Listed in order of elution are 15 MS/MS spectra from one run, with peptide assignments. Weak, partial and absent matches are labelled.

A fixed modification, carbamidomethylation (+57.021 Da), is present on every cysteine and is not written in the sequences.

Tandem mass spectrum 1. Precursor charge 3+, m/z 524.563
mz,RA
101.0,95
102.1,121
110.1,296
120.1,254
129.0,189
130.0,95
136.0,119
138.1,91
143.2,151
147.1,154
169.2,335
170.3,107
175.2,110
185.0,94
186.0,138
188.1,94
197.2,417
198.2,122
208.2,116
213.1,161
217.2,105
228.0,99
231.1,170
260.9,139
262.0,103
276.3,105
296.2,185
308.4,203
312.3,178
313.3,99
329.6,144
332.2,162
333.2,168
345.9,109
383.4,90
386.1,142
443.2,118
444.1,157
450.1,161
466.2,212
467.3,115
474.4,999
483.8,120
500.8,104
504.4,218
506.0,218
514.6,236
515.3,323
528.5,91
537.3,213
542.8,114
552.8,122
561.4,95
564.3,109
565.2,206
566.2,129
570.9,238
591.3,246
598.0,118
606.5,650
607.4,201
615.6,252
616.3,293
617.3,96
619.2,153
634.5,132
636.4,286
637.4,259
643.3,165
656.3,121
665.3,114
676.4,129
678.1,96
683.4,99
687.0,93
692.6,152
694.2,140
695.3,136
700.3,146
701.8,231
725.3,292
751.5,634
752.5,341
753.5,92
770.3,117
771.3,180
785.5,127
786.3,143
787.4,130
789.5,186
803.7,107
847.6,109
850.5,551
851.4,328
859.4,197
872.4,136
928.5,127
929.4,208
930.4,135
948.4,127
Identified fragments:
147.1	y1
450.1	y4
725.3	y6
872.4	y7
929.4	y8
443.2	b4
643.3	b6
700.3	b7
504.4	b9²⁺
169.2	b2-NH3
565.2	y5 or y10²⁺
120.1	imm(F)
930.4	y8 iso1
Ranked matches:
* GKPCTVGFCDMN(deam)GK - 0.90

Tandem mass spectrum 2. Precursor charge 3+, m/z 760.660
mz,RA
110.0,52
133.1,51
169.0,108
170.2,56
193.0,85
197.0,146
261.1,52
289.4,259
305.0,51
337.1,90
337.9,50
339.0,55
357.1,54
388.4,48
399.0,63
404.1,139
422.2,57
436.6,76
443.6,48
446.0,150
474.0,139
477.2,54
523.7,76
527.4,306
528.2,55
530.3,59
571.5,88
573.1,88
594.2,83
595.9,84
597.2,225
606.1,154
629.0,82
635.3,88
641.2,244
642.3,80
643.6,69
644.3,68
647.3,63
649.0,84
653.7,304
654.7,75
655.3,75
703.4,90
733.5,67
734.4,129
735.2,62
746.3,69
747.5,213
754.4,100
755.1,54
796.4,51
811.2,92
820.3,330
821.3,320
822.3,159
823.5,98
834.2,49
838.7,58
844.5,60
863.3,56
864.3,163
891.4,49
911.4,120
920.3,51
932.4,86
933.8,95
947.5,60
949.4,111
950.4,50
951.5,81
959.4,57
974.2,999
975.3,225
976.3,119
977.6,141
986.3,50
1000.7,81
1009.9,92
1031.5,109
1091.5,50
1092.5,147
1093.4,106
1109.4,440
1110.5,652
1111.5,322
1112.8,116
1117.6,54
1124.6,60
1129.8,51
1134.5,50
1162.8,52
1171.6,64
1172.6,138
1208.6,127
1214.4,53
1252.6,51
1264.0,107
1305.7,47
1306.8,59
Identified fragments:
404.1	y4
734.4	y7
1110.5	y10
653.7	y12²⁺
746.3	y14²⁺
932.4	y9-H2O
527.4	b10-H2O²⁺
193.0	a2
974.2	y18²⁺ or b9
110.0	imm(H)
735.2	y7 iso1
1111.5	y10 iso1
Ranked matches:
* GYIGTHCGQPVCESGCLN(deam)GGR - 0.99

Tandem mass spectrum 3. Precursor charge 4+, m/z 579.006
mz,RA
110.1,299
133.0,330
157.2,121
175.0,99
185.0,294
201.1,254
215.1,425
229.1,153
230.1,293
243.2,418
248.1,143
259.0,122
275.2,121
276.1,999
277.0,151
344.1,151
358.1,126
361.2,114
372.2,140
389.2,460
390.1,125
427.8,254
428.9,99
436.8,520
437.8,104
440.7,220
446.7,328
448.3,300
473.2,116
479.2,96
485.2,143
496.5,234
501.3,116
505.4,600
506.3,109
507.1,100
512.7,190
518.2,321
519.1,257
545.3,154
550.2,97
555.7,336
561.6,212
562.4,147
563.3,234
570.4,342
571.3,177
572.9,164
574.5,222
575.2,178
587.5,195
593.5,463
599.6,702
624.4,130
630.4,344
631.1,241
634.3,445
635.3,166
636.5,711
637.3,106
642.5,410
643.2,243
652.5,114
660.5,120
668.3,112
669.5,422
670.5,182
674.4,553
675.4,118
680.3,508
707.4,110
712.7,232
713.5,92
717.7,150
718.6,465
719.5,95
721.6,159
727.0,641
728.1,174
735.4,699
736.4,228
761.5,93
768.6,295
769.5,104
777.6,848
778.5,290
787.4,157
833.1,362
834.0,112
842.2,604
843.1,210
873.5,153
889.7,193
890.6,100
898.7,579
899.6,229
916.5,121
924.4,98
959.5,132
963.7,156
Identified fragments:
175.0	y1
448.3	y3
563.3	y4
634.3	y5
735.4	y6
436.8	y7²⁺
505.4	y8²⁺
669.5	y11²⁺
446.7	y11³⁺
727.0	y12²⁺
777.6	y13²⁺
842.2	y14²⁺
898.7	y15²⁺
599.6	y15³⁺
642.5	y16³⁺
680.3	y17³⁺
718.6	y18³⁺
276.1	b2
389.2	b3
518.2	b4
721.6	b12²⁺
545.3	y4-H2O
133.0	a1
248.1	a2
361.2	a3
110.1	imm(H)
390.1	b3 iso1
635.3	y5 iso1
736.4	y6 iso1
Ranked matches:
* CDLELETN(deam)GRDHHTADLCR - 0.85
* anything else - 0.15

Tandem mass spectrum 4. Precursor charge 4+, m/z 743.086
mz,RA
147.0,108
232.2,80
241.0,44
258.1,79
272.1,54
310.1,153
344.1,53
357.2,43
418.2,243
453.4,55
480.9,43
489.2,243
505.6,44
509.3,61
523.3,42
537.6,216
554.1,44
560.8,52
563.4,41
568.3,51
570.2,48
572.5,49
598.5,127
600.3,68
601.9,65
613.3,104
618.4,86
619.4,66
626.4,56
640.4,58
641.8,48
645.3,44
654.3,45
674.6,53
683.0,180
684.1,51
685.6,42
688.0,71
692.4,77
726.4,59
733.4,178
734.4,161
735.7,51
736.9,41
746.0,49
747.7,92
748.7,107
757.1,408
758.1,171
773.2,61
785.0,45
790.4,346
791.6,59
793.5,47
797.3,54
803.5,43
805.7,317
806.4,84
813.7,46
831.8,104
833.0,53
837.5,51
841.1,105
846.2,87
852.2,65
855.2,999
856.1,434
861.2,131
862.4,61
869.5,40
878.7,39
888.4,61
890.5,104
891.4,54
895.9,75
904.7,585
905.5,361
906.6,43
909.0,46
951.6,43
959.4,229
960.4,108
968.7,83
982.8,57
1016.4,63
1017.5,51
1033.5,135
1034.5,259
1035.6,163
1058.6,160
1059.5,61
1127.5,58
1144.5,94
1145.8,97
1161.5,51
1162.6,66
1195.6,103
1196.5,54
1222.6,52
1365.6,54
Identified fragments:
232.2	y2
418.2	y4
489.2	y5
618.4	y6
310.1	y6²⁺
733.4	y7
790.4	y8
1034.5	y10
1162.6	y11
645.3	b5
959.4	b8
1058.6	b9
1195.6	b10
598.5	b10²⁺
757.1	b13²⁺
805.7	b14²⁺
537.6	b14³⁺
855.2	b15²⁺
904.7	b16²⁺
968.7	b17²⁺
1016.4	y10-H2O
1144.5	y11-H2O
846.2	b15-H2O²⁺
791.6	y8 iso1
960.4	b8 iso1
1035.6	y10 iso1
1059.5	b9 iso1
1196.5	b10 iso1
Ranked matches:
* FPDREENAVHSTEPVVQEN(deam)GDEAGEGR - 0.90

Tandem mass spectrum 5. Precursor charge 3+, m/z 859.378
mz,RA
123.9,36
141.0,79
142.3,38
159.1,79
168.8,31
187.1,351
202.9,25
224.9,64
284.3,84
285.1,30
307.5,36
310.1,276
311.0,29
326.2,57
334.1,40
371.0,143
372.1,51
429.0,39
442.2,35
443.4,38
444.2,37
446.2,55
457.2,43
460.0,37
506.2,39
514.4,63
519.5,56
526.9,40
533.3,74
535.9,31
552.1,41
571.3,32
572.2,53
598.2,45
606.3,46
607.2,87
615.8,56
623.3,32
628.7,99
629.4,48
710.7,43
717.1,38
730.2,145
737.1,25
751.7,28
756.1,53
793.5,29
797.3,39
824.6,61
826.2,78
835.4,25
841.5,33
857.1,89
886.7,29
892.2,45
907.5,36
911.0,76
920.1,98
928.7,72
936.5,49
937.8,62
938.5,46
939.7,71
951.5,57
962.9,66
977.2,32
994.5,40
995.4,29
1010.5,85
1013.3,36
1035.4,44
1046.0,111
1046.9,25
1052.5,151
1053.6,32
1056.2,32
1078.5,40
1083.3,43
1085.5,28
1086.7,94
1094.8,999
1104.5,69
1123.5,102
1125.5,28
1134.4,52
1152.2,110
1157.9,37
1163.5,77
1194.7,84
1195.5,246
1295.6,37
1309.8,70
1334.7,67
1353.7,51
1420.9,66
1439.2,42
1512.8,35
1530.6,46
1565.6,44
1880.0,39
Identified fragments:
310.1	y2
938.5	y7
1052.5	y8
1123.5	y9
1194.7	y10
1010.5	y16²⁺
1046.0	y17²⁺
1094.8	y18²⁺
730.2	y18³⁺
1152.2	y19²⁺
1195.5	y20²⁺
187.1	b2
1035.4	y8-NH3
920.1	y15-H2O²⁺
371.0	b4-H2O
159.1	a2
372.1	b4-H2O iso1
1053.6	y8 iso1
Ranked matches:
* GESDPAYQQYQDAANN(deam)LREDYK - 0.45
* GESDPAYQQYQDAAN(deam)NLREDYK - 0.40
* anything else - 0.15

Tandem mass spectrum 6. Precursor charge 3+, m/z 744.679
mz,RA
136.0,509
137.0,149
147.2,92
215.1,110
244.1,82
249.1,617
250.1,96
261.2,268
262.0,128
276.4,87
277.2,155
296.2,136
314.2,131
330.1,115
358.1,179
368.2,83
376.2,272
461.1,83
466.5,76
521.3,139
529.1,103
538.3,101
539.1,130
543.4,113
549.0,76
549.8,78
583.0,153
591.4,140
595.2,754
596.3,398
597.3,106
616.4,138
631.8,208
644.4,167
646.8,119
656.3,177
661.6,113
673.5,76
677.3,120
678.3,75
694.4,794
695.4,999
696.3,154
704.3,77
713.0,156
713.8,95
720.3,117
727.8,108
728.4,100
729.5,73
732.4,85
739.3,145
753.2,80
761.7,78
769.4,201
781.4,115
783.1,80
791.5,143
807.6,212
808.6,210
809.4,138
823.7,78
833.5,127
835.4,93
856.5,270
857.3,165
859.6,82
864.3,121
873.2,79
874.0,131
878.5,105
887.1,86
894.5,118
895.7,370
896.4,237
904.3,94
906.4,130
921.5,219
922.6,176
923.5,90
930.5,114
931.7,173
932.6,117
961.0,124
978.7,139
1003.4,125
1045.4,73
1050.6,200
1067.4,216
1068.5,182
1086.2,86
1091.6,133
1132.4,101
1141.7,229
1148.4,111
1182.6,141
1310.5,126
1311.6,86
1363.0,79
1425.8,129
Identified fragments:
147.2	y1
261.2	y2
538.3	y4
595.2	y5
694.4	y6
807.6	y7
921.5	y8
1050.6	y9
978.7	y17²⁺
277.2	b2
644.4	b5
856.5	b7
1182.6	b10
656.3	b11²⁺
521.3	y4-NH3
704.3	b12-H2O²⁺
249.1	a2
616.4	a5
583.0	y10²⁺ or b10-H2O²⁺
136.0	imm(Y)
857.3	b7 iso1
Ranked matches:
* YLTEHPDPN(deam)NENIVGYNNK - 0.35
* YLTEHPDPNN(deam)ENIVGYNNK - 0.35
* YLTEHPDPNNENIVGYN(deam)NK - 0.15
* YLTEHPDPNNENIVGYNN(deam)K - 0.10

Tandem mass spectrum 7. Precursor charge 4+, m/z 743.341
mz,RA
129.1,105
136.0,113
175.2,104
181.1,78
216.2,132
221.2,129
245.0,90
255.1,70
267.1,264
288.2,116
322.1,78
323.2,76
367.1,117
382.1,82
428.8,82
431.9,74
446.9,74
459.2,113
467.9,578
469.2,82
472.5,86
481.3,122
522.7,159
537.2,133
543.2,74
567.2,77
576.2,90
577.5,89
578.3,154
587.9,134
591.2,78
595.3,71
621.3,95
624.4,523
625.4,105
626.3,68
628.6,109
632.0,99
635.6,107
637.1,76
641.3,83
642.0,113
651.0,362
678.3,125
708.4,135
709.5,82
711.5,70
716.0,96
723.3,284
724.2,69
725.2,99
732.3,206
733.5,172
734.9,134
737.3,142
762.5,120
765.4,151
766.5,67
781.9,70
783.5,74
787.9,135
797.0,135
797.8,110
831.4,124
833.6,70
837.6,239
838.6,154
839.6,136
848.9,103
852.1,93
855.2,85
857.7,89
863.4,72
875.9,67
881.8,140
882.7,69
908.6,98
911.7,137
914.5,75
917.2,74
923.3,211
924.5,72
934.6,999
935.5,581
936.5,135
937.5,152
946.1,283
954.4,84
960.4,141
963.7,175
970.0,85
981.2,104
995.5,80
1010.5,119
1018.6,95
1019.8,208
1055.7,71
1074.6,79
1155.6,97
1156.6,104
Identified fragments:
175.2	y1
322.1	y2
624.4	y5
723.3	y6
837.6	y7
934.6	y8
467.9	y8²⁺
1074.6	y19²⁺
267.1	b2
567.2	b5
960.4	b8
651.0	b11²⁺
732.3	b12²⁺
797.0	b13²⁺
911.7	b16²⁺
678.3	b6-NH3
537.2	y4 or b9²⁺
136.0	imm(Y)
625.4	y5 iso1
724.2	y6 iso1
838.6	y7 iso1
935.5	y8 iso1
Ranked matches:
* EHANDQQHIQVYEN(deam)GGSQPNVSSQFR - 0.80
* EHANDQQHIQVYENGGSQPN(deam)VSSQFR - 0.10

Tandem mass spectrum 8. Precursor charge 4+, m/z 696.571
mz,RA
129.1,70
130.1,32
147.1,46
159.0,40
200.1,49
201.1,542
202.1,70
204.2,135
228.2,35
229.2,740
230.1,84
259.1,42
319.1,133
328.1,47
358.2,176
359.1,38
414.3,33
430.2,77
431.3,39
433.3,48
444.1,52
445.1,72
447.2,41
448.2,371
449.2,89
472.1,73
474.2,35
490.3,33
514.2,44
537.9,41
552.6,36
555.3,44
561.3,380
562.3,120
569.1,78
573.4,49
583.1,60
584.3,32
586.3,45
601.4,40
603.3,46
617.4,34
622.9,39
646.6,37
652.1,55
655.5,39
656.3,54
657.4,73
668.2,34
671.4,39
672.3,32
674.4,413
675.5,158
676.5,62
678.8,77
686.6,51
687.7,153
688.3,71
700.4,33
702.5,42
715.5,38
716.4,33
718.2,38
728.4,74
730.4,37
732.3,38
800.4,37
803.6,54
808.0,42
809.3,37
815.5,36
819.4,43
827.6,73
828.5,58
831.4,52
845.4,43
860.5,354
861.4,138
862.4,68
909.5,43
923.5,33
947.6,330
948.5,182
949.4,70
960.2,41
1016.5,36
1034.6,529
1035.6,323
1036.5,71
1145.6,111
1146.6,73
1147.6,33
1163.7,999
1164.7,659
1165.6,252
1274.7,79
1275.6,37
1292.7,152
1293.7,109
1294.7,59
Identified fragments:
147.1	y1
561.3	y5
923.5	y8
674.4	y18³⁺
433.3	b4
1145.6	a11
Ranked matches:
* SETDENSGKQPSKLDEDDSCSLLTK - 0.30
* MQ(deam)NQRGSGSVVGELMYKNSFDCFK - 0.20
* MQN(deam)QRGSGSVVGELMYKNSFDCFK - 0.20
* anything else - 0.30

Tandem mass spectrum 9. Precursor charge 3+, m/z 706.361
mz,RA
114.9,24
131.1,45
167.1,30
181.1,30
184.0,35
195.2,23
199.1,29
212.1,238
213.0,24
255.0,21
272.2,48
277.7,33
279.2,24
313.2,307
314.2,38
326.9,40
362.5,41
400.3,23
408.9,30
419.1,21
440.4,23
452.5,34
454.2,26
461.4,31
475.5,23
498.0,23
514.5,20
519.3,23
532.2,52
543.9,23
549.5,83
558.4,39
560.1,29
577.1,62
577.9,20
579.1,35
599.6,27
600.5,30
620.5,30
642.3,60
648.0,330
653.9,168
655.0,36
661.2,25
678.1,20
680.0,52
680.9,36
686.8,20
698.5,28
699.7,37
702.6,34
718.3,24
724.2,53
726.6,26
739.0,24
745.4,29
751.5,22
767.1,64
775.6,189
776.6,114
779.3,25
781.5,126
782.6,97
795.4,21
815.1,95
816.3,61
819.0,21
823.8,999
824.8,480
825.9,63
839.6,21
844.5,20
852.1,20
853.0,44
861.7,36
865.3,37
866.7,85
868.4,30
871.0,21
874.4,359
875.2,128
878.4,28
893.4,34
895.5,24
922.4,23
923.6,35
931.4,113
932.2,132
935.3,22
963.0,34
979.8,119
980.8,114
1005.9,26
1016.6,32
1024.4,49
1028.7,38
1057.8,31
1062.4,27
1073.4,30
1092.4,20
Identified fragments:
272.2	y2
781.5	y7
775.6	y14²⁺
823.8	y15²⁺
874.4	y16²⁺
931.4	y17²⁺
979.8	y18²⁺
653.9	y18³⁺
1092.4	b11
815.1	y15-H2O²⁺
131.1	a2
Ranked matches:
* ASPNTPPGRVDEN(deam)GPELLPR - 0.85
* anything else - 0.15

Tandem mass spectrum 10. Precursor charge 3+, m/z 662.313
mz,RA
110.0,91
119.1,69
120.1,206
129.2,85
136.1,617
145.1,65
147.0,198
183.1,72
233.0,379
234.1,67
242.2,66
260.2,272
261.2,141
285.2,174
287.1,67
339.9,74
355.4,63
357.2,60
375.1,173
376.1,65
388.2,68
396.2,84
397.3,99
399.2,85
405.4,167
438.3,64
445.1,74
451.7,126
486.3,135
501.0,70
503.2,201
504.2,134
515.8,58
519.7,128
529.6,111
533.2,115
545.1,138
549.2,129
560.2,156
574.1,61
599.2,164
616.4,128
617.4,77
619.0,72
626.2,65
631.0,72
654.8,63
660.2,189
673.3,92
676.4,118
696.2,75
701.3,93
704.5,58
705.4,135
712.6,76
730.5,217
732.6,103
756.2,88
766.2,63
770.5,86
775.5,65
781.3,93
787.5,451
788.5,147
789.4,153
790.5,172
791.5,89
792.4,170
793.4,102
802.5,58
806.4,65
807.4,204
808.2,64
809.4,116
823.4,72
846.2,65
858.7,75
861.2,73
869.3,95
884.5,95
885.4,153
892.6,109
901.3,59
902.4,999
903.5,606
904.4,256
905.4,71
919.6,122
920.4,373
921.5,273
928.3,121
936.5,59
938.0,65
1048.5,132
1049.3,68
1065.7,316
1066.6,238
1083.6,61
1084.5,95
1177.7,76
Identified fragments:
147.0	y1
260.2	y2
375.1	y3
503.2	y4
616.4	y5
730.5	y6
787.5	y7
902.4	y8
451.7	y8²⁺
1065.7	y9
789.4	y13²⁺
936.5	y15²⁺
545.1	b4
705.4	b5
792.4	b6
920.4	b7
1083.6	b8
242.2	y2-H2O
357.2	y3-H2O
486.3	y4-NH3
770.5	y7-NH3
676.4	b11-H2O²⁺
233.0	a2
533.2	y9²⁺ or b8-H2O²⁺
110.0	imm(H)
120.1	imm(F)
136.1	imm(Y)
788.5	y7 iso1
793.4	b6 iso1
903.5	y8 iso1
921.5	b7 iso1
1066.6	y9 iso1
Ranked matches:
* LFFHCSQYN(deam)GNLQDLK - 0.90
* LFFHCSQYNGN(deam)LQDLK - 0.05

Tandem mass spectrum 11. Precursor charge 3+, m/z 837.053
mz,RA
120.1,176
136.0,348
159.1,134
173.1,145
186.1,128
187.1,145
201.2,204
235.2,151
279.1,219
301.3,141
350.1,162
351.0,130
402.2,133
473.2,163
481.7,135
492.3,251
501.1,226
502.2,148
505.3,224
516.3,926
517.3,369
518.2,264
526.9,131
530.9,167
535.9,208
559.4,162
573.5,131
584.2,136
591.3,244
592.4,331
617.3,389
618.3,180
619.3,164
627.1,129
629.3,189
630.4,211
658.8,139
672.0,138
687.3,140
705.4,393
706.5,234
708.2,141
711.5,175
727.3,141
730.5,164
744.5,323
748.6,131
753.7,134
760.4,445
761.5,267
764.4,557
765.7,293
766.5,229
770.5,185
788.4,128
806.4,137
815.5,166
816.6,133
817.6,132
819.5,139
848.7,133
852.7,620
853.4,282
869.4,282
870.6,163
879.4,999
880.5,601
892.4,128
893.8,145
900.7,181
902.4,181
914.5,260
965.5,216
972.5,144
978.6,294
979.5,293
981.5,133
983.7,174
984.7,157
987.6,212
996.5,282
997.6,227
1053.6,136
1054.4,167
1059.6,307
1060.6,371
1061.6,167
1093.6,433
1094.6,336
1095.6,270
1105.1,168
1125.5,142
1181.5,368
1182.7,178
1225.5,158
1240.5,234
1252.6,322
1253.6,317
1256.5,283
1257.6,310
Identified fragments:
516.3	y4
617.3	y5
764.4	y6
879.4	y7
978.6	y8
1093.6	y9
1256.5	y10
201.2	b2
996.5	b9
1053.6	b10
1181.5	b11
591.3	b11²⁺
1252.6	b12
627.1	b12²⁺
815.5	b15²⁺
402.2	y3-NH3
173.1	a2
473.2	a4
120.1	imm(F)
136.0	imm(Y)
517.3	y4 iso1
618.3	y5 iso1
880.5	y7 iso1
997.6	b9 iso1
1094.6	y9 iso1
1182.7	b11 iso1
1253.6	b12 iso1
Ranked matches:
* VTYHPDGPEGQAYDVDFTPPFR picked at isotope +1 - 0.80
* anything else - 0.20

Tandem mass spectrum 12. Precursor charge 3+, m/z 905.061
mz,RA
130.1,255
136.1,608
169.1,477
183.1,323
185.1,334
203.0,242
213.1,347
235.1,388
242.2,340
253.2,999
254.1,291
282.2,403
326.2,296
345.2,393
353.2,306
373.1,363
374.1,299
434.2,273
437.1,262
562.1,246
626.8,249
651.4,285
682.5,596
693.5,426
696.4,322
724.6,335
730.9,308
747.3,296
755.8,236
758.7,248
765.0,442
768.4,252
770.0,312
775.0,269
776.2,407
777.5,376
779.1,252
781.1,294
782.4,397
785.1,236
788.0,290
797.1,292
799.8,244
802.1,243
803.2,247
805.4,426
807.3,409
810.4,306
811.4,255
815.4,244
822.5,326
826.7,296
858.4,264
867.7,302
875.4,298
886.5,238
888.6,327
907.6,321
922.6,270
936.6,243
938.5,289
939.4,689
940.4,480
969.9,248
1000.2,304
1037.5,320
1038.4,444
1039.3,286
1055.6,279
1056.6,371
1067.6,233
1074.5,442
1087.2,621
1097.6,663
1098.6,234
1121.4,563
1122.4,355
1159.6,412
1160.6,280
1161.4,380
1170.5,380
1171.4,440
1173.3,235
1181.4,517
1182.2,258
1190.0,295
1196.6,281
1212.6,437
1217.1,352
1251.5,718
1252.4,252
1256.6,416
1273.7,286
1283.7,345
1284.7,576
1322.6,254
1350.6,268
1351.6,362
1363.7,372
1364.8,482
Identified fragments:
434.2	y4
696.4	y6
810.4	y7
939.4	y8
1038.4	y9
1363.7	y12
682.5	y12²⁺
1037.5	y18²⁺
1181.4	y21²⁺
169.1	b2
282.2	b3
353.2	b4
1251.5	b12
1350.6	b13
724.6	b14²⁺
130.1	y1-NH3
940.4	y8 iso1
1039.3	y9 iso1
1252.4	b12 iso1
Ranked matches:
* APLATGEDDDDEVPDLVENFDEASK plus a sodium ion in place of a proton (+21.982 Da), site not determined - 0.90

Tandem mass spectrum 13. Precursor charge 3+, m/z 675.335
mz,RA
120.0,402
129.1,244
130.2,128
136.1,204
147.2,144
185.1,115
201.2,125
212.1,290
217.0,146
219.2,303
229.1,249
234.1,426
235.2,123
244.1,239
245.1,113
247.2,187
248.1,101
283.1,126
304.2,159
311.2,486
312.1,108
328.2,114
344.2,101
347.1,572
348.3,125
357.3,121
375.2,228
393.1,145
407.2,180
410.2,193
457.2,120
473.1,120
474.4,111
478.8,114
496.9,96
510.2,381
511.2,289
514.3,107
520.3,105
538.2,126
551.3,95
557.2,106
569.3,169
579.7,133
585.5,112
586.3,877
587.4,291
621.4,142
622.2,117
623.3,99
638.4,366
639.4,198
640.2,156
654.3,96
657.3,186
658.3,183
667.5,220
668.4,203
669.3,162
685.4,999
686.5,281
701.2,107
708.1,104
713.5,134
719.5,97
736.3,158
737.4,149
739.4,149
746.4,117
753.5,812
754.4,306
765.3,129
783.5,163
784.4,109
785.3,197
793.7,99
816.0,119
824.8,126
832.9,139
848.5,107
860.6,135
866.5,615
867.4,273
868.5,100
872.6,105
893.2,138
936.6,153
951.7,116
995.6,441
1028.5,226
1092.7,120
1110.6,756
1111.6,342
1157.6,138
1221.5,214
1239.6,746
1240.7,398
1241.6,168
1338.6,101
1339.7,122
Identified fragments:
147.2	y1
234.1	y2
510.2	y4
638.4	y5
753.5	y6
866.5	y7
995.6	y8
1110.6	y9
1239.6	y10
1338.6	y11
719.5	y12²⁺
247.2	b2
304.2	b3
375.2	b4
129.1	y1-H2O
621.4	y5-NH3
848.5	y7-H2O
357.3	b4-H2O
569.3	b6-H2O
219.2	a2
120.0	imm(F)
136.1	imm(Y)
639.4	y5 iso1
754.4	y6 iso1
867.4	y7 iso1
1111.6	y9 iso1
1240.7	y10 iso1
Ranked matches:
* VFGAPN(deam)VVEDEIDQYLSK - 0.80
* VFGAPNVVEDEIDQYLSK picked at isotope +1 - 0.10

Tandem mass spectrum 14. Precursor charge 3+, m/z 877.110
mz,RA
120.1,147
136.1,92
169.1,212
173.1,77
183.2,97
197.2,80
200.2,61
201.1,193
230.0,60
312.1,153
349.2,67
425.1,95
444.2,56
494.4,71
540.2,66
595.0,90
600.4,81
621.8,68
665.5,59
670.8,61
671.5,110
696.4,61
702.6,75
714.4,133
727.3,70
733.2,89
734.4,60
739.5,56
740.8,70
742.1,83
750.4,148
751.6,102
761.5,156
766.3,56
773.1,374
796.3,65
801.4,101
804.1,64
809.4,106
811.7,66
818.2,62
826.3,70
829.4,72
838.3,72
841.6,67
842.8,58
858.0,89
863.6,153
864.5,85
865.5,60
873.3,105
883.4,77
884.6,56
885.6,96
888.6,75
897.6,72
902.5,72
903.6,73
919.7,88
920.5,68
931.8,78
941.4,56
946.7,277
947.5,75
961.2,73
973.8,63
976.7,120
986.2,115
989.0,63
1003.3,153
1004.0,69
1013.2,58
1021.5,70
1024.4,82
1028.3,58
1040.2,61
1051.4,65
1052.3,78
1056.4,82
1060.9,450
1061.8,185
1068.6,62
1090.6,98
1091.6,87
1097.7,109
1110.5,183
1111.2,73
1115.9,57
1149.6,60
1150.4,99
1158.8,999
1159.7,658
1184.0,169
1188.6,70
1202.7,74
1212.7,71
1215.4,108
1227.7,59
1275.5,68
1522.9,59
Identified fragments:
349.2	y3
750.4	y7
863.6	y8
976.7	y9
1090.6	y10
946.7	y17²⁺
1003.3	y18²⁺
1060.9	y19²⁺
1110.5	y20²⁺
1158.8	y21²⁺
1215.4	y22²⁺
201.1	b2
444.2	y4-H2O
183.2	b2-H2O
761.5	b14-H2O²⁺
173.1	a2
864.5	y8 iso1
Ranked matches:
* ISIPVDISDSDMMLNIINSSITTK, carrying a sodium ion in place of a proton (+21.982 Da) at an undetermined site - 0.90

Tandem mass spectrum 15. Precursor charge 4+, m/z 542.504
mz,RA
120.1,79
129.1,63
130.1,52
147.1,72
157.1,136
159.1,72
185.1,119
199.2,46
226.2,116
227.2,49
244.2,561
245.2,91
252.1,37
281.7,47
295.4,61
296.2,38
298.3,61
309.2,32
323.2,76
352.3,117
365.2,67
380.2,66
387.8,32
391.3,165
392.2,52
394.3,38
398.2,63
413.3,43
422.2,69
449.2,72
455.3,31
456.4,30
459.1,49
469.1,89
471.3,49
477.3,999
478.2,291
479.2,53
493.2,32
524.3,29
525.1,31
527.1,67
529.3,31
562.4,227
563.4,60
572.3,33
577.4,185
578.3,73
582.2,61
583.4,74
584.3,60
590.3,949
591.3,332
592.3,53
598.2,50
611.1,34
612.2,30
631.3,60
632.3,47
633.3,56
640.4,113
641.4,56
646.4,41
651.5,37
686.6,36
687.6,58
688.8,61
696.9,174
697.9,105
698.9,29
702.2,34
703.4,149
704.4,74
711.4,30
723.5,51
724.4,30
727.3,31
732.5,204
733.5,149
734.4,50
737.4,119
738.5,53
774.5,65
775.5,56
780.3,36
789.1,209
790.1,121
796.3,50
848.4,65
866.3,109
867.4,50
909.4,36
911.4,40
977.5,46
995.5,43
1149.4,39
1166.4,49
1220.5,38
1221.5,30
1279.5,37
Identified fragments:
590.3	y5
703.4	y6
244.2	b3
1149.4	b11
226.2	b3-H2O
159.1	a2
120.1	imm(F)
591.3	y5 iso1
704.4	y6 iso1
Ranked matches:
* EGGEESANLDFMLALSLQNE - 0.65
* ACREGELSTCGCSRAARPK picked at isotope +1 - 0.15
* anything else - 0.20

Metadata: The sample was prepared from Homo sapiens. Enzyme: trypsin. How were the spectra acquired? On Orbitrap Eclipse, using HCD. Low-resolution MS/MS; allow 0.5 m/z on fragment masses.